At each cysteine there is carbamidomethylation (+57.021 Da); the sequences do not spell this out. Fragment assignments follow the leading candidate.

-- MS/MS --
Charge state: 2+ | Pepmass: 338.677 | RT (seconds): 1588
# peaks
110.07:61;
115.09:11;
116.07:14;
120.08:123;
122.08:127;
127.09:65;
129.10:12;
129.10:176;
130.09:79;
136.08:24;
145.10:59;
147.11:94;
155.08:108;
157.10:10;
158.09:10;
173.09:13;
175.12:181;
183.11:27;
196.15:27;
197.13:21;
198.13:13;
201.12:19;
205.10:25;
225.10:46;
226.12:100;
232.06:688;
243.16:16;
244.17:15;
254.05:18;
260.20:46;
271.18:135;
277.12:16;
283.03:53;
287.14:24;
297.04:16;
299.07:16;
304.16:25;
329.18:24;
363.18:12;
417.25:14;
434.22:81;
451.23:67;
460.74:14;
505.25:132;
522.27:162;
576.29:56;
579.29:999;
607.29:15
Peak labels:
* 175.12 = y_1 +R
* 304.16 = y_2 +E
* 451.23 = y_3 +F
* 522.27 = y_4 +A
* 579.29 = y_5 +G
* 155.08 = b_2 +PG
* 226.12 = b_3 +A
* 158.09 = y_1-NH3
* 287.14 = y_2-NH3
* 505.25 = y_4-NH3
* 127.09 = a_2
* 198.13 = a_3
* 277.12 = int(FE)
* 120.08 = immonium F
Best match: PGAFER
Probability correct: 98%
Mods: none; Monoisotopic mass: 675.3340 Da; Intensity explained: 50%; Bond coverage: 5 of 5; Observed mass: 675.339 Da; Order not fixed by the main ion series: none

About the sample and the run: Derived from Homo sapiens. For digestion, trypsin was used. Fragmentation was done with HCD.